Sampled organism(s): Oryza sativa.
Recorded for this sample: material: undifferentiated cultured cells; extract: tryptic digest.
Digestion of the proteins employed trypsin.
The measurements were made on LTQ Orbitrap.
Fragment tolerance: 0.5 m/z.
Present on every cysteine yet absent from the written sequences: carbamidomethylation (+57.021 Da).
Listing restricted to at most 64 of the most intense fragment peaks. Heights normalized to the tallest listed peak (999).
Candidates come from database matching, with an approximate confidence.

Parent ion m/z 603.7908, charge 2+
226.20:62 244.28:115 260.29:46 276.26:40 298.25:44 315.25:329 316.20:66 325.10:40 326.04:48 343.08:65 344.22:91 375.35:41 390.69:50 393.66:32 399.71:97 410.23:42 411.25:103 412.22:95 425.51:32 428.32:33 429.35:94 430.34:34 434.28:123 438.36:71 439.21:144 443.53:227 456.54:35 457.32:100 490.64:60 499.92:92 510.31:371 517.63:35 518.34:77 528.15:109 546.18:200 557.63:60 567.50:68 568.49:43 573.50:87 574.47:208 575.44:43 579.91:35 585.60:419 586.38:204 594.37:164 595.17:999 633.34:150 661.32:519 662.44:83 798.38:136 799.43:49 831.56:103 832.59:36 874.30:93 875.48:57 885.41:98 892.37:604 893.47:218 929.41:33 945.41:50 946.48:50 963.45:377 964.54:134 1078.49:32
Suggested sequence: (-17.03)-QPISHSGSDAPK
Conf.: almost certain, 99%
Alternative assignments: n/a
Calculated mass: 1205.5677 Da | Error: -0.5 ppm | Cleavages seen: 7 of 11 | Observed mass: 1205.567 Da
Fragment assignments: 244.28 y2, 315.25 y3, 661.32 y7, 798.38 y8, 399.71 y8^2+, 885.41 y9, 443.53 y9^2+, 499.92 y10^2+, 546.18 b5, 633.34 b6, 892.37 b9, 963.45 b10, 226.20 y2-18, 298.25 y3-17, 434.28 y9-18^2+, 1078.49 y11-17, 528.15 b5-18, 874.30 b9-18, 945.41 b10-18, 518.34 a5, 595.17 p-18^2+, 662.44 y7 13C, 799.43 y8 13C, 893.47 b9 13C, 964.54 b10 13C